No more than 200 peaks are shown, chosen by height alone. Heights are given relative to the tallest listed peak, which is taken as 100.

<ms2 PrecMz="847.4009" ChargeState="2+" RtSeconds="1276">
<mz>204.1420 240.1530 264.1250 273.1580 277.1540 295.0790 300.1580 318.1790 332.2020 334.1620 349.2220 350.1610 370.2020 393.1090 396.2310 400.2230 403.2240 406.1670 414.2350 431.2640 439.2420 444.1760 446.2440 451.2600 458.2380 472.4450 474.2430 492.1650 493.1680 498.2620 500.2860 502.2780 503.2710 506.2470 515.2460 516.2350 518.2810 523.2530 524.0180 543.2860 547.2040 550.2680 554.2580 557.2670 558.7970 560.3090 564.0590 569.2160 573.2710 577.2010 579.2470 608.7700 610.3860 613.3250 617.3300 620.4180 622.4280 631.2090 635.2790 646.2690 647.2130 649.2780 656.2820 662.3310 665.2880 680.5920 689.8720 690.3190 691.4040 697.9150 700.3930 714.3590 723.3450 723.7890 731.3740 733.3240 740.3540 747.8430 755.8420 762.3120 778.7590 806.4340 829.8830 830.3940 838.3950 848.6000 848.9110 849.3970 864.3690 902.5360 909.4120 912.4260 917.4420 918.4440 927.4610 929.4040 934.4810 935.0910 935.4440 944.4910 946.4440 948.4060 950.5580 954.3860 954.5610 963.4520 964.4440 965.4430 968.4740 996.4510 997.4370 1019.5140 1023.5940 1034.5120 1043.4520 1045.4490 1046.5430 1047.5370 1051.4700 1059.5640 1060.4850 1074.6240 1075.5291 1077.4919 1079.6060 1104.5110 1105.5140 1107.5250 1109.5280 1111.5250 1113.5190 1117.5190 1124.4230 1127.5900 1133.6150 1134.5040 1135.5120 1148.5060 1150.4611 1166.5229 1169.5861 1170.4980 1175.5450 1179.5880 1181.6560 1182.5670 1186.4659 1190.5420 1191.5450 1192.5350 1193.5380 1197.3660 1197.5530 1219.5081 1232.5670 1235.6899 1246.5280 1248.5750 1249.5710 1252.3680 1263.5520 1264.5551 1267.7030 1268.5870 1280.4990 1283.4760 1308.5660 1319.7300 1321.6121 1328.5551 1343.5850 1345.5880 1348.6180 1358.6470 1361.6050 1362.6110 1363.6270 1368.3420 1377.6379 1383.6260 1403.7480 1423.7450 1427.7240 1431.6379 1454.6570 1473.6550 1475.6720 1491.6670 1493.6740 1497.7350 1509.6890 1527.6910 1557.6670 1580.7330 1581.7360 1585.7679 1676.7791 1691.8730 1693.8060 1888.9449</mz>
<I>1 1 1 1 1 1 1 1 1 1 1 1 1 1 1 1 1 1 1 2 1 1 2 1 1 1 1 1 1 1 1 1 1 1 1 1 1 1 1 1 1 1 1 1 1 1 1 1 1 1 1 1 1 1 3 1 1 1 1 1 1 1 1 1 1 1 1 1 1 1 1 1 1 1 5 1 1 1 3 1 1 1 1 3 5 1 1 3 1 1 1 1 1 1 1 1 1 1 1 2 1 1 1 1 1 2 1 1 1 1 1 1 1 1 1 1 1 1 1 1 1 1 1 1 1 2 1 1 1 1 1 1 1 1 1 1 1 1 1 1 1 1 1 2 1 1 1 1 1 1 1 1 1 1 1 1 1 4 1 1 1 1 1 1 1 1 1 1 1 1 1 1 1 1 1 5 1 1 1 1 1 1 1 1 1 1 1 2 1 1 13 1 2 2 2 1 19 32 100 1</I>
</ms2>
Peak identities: 318.1790: y3, 431.2640: y4, 560.3090: y5, 617.3300: y6, 731.3740: y7, 944.4910: y9, 1104.5110: y10, 1191.5450: y11, 1248.5750: y12, 1362.6110: y13, 1509.6890: y14, 1580.7330: y15, 332.2020: b3, 446.2440: b4, 503.2710: b5, 864.3690: b8, 963.4520: b9, 1077.4919: b10, 1134.5040: b11, 1263.5520: b12, 414.2350: y4-17, 543.2860: y5-17, 714.3590: y7-17, 927.4610: y9-17, 1345.5880: y13-17, 1491.6670: y14-18, 573.2710: b6-17, 1246.5280: b12-17, 1358.6470: b13-18, 1473.6550: b14-17, 935.4440: a9, 838.3950: prec-18^2, 1693.8060: prec, 300.1580: GEL internal, 1105.5140: y10 iso1, 1249.5710: y12 iso1, 1264.5551: b12 iso1, 1581.7360: y15 iso1
Proposed sequence: LAFNGSC(cam)NVNGELNGK
Confidence: 99%
Alternatives: none close
Modifications: carbamidomethylation on C7
Share of listed intensity explained: 58%
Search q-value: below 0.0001
Measured neutral mass: 1692.787 Da

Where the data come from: This sample is of Phytophthora nicotianae origin. The sample: material: zoospore flagella membrane fraction; time: zoospore stage; medium: V8 liquid medium, then 2% water agar for 7 days, zoospores released in water; extract: membrane-enriched (Mem-PER), SDS-PAGE gel band in-gel tryptic digest. Proteolysis was carried out with trypsin. Spectrometer: timsTOF Pro.